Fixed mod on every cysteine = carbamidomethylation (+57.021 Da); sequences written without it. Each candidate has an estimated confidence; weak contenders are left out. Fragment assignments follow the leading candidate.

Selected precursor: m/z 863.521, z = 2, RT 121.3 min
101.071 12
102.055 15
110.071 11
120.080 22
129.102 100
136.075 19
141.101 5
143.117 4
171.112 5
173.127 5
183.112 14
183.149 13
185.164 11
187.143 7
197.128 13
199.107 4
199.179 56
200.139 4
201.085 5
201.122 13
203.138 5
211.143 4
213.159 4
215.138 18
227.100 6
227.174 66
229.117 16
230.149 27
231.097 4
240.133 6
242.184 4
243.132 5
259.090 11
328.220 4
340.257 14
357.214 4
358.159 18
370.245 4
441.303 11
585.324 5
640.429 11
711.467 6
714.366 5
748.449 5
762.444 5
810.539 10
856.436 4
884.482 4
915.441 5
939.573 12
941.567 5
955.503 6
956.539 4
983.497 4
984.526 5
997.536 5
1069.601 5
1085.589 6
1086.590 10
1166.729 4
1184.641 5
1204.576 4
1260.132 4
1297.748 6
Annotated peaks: 102.06 is Imm-E, 199.18 is a2, 203.14 is y2, 227.17 is b2, 328.22 is int(LIT), 340.26 is b3, 358.16 is int(VEE), 441.30 is b4, 640.43 is b6, 711.47 is b7, 762.44 is b14²⁺, 810.54 is b8, 939.57 is b9, 997.54 is y9-H2O, 1086.59 is y10, 1166.73 is b11
Suggested sequence: LLITKAAVEKVEEVLA
Probability: 0.99
Other possibilities: none in contention
Mods: none | Formula: C79H140N18O24 | Monoisotopic mass: 1725.0288 Da | Share of listed intensity explained: 35% | Cleavages seen: 9 of 15 | Protein match: Large ribosomal subunit protein uL4 (rplD, P42921) | Location: 192-207 | Observed mass: 1725.027 Da | Residues whose order the peaks leave open: K5-A6, K10-V11, E12-V14, L15-A16

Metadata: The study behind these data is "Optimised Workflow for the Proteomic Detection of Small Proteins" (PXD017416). Sample from Bacillus subtilis subsp. subtilis str. 168. Sample details: strain: 168 trp+; material: cells (intracellular proteins); extract: Lys-C digest; method: Q Exactive, HCD. MS/MS fragmentation: HCD.